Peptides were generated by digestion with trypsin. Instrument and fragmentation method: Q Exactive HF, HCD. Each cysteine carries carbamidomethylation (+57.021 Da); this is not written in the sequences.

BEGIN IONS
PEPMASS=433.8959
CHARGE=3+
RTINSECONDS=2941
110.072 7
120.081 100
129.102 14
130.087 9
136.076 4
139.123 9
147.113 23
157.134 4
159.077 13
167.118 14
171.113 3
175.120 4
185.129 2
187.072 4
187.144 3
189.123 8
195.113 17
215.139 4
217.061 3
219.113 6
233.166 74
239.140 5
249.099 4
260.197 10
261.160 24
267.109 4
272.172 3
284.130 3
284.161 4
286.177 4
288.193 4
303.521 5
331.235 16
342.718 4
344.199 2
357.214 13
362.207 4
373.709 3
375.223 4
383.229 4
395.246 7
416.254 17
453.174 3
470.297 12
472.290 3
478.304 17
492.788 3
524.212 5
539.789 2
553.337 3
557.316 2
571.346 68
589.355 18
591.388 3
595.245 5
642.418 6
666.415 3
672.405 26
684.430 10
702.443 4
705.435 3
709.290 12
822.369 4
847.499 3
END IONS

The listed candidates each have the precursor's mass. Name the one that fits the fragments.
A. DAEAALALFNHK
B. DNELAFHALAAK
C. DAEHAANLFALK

(C)
b and y ions with a match: 4 for A, 1 for B and 14 for C.

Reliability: 0.99
Identified fragments: 147.11 = y1, 260.20 = y2, 331.24 = y3, 478.30 = y4, 591.39 = y5, 705.44 = y6, 847.50 = y8, 492.79 = y9++, 187.07 = b2, 453.17 = b4, 524.21 = b5, 595.25 = b6, 709.29 = b7, 822.37 = b8, 129.10 = y1-H2O, 130.09 = y1-NH3, 159.08 = a2, 110.07 = H immonium, 120.08 = F immonium